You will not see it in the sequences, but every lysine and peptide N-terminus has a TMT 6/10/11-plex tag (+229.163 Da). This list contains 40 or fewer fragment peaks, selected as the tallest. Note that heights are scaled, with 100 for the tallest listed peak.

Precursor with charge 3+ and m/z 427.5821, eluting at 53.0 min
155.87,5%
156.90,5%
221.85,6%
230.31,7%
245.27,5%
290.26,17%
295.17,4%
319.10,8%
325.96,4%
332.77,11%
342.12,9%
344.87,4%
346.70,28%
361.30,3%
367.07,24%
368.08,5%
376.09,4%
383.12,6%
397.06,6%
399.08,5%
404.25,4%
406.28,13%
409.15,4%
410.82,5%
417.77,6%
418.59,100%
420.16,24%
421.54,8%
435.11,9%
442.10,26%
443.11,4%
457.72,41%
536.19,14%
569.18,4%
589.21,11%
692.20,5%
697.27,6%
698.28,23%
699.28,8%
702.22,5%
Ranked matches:
  HPDIFPGLR (prob. 99%)
Modified residues: only the fixed ones | Chemical formula: C57[13C]4H94N15[15N]O14 | Bonds covered: 5 of 8 | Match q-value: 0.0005 | Protein match: Sphingosine-1-phosphate lyase 1 (SGPL1, O95470) | Position in protein: 174-182 | Species: Homo sapiens | Precursor neutral mass: 1279.724 Da | Peptide ends: one end was not made by the enzyme
Interpreted peaks:
b3^2+ 290.26
y5^2+ 295.17
b4^2+ 346.70
b1 367.07
b1 13C 368.08
y7^2+ 409.15
b5^2+ 420.16
precursor-H2O^3+ 421.54
y4 442.10
y4 13C 443.11
y8^2+ 457.72
y5 589.21
b4 692.20
y6 702.22

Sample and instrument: The sample under study is from Homo sapiens. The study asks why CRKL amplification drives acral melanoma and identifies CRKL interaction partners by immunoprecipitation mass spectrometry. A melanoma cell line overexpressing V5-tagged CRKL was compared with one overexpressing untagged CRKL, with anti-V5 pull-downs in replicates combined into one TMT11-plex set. Sample conditions: strain: WM3918; material: melanoma cells; genotype: CRKL overexpression; extract: anti-V5 immunoprecipitation; multiplexed groups: V5-tagged CRKL bait (6 replicates) and untagged CRKL control (5 replicates). Digestion was done with trypsin. Recorded with CID fragmentation (instrument: Orbitrap Fusion Lumos). MS2 resolution: low (0.5 m/z tolerance).